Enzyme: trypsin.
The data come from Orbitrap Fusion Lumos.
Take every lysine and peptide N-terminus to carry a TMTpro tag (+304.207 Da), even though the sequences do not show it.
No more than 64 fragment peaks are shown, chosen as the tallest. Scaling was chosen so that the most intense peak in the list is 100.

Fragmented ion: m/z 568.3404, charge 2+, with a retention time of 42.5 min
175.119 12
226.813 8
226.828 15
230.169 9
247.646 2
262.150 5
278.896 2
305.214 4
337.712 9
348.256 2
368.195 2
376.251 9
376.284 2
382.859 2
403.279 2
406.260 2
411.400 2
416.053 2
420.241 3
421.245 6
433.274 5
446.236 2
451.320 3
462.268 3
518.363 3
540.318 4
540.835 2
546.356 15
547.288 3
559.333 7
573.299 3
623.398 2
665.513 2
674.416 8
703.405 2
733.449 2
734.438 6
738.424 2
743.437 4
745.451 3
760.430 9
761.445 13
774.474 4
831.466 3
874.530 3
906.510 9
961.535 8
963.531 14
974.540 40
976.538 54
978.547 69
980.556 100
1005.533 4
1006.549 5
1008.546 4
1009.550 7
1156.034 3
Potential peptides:
- AGIQSISR | 99%
Calculated monoisotopic mass: 1134.6682 Da | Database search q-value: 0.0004 | Precursor neutral mass: 1134.666 Da | Order taken from the database: none
Fragment matches:
175.119 y(1)
262.150 y(2)
305.214 tag ion
348.256 a(1)
376.251 b(1)
433.274 b(2)
462.268 y(4)
518.363 a(3)
546.356 b(3)
559.333 precursor-H2O²⁺
573.299 y(5)-NH3
674.416 b(4)
703.405 y(6)
733.449 a(5)
743.437 b(5)-H2O
760.430 y(7)
761.445 b(5)
874.530 b(6)